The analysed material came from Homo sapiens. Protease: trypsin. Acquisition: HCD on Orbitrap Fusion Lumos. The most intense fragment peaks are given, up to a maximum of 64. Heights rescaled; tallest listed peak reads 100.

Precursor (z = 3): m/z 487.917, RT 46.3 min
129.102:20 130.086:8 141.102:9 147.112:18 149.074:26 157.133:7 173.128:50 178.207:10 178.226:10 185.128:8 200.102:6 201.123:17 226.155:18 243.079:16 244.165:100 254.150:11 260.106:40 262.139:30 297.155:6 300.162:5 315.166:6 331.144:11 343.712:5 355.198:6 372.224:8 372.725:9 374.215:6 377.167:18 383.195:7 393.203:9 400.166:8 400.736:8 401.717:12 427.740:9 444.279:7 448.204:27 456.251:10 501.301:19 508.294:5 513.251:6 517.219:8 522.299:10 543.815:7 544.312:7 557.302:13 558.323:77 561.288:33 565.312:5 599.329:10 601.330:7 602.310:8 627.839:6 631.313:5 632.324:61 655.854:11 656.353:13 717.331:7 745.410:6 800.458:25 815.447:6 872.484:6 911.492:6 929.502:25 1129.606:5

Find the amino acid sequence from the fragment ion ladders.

Neutral mass 1460.729 Da (precursor m/z 487.917, 3+).

y series | from C-terminus | start H2O + H+ (19.018):
y1 147.112: +128.094 = K
y2 262.139: +115.027 = D
y3 377.167: +115.028 = D
y4 448.204: +71.037 = A
y5 561.288: +113.084 = L/I
y6 632.324: +71.036 = A
y7 745.410: +113.086 = L/I
Going from the last y ion to the whole peptide (MH+): 716.33 = a gap of unknown composition

b ions read from the N-terminal end; the starting point is a proton (1.007):
b2 201.123: +200.116 = tentatively L/I + S, or T + V, order unknown
b(n) 557.302: +356.179 = a gap of unknown composition
b(n) 717.331: +160.029 = C(+57.02)

Together the steps give [200.116][356.179]C(+57.02)LALADDK, with each open stretch written as its mass. L stands for leucine or isoleucine, which have the same mass.

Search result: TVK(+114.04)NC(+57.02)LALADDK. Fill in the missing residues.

The gap of 200.116 is TV, calculated 200.116.
The gap of 356.179 is K(+114.04)N, calculated 356.181.
The whole peptide comes to 1460.729 Da, against 1460.729 measured.

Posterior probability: 99%
Peak labels: y1-H2O (129.102), y1-NH3 (130.086), y1 (147.112), a2 (173.128), b2 (201.123), y2 (262.139), y3 (377.167), y4 (448.204), int(K(+114.04)NC(+57.02)) (517.219), b4 (557.302), y5 (561.288), y10++ (631.313), y6 (632.324), b5 (717.331), y7 (745.410)